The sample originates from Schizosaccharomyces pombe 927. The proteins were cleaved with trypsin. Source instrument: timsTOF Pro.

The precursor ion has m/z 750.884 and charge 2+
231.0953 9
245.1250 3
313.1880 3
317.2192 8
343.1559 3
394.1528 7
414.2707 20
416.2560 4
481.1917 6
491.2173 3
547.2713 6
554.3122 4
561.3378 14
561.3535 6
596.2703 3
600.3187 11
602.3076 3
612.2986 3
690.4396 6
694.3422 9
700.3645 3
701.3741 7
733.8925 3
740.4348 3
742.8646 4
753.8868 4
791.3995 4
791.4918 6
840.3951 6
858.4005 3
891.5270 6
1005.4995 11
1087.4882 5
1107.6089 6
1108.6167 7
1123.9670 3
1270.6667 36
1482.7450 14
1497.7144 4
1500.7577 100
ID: TEYSETTKFPLGK (0.99)
Mods: none | Molecular formula: C68H105N15O23 | Monoisotopic mass: 1499.7508 Da | Share of listed intensity explained: 61% | Backbone bonds with an ion: 8 of 12 | Taxon: Schizosaccharomyces pombe | Measured neutral mass: 1499.753 Da | Residues whose order the peaks leave open: T6-K8, L11-K13
Ion assignments: 231.0953 -> b2 | 317.2192 -> y3 | 414.2707 -> y4 | 481.1917 -> b4 | 554.3122 -> y10^2 | 561.3378 -> y5 | 700.3645 -> y12^2 | 891.5270 -> y8 | 1087.4882 -> b9 | 1107.6089 -> y10 | 1108.6167 -> y10 M+1 | 1270.6667 -> y11 | 1500.7577 -> precursor